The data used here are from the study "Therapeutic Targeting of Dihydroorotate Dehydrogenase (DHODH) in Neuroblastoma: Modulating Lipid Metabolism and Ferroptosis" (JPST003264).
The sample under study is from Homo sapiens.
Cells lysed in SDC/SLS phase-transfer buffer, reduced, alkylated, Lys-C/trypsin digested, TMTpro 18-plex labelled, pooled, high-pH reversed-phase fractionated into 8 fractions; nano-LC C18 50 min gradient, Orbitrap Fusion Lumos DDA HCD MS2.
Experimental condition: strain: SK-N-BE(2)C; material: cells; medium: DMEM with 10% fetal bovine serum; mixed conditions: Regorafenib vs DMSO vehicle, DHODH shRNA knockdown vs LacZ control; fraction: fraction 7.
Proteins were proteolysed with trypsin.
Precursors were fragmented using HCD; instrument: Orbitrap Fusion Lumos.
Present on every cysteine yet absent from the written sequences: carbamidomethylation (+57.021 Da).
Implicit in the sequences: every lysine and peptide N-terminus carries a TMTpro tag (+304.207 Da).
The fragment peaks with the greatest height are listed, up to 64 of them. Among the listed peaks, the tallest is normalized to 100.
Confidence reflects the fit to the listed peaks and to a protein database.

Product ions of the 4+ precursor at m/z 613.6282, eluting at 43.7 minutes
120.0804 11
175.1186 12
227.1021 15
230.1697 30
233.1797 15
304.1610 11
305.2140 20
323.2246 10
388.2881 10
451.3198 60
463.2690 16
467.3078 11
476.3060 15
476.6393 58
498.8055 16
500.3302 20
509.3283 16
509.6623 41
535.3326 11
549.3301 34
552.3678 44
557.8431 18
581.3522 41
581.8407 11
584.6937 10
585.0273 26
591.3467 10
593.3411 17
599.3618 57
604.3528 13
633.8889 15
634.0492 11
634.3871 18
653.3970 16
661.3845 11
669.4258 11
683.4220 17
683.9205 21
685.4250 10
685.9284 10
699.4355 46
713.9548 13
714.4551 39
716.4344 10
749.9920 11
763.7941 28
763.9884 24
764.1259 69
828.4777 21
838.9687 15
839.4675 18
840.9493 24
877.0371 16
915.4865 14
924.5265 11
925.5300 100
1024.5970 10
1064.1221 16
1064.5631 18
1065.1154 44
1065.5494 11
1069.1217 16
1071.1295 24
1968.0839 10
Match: KKEEVPEFTK [0.99]
Monoisotopic mass: 2450.4891 Da | Explained intensity: 39% | Backbone bonds with an ion: 6 of 9 | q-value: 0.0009 | Protein match: NADPH--cytochrome P450 reductase (POR, P16435) | Protein positions: 47-56 | Observed mass: 2450.484 Da
Ion assignments: y(1) (451.3198); y(2) (552.3678); y(3) (699.4355); y(4) (828.4777); y(5) (925.5300); y(5)++ (463.2690); y(6) (1024.5970); b(4)++ (714.4551); b(4)+++ (476.6393); b(5)++ (763.9884); b(5)+++ (509.6623); b(7)++ (877.0371); b(7)+++ (585.0273); b(8)+++ (634.0492); Imm-F (120.0804); cleaved tag (305.2140); b(8)+++ isotope (634.3871)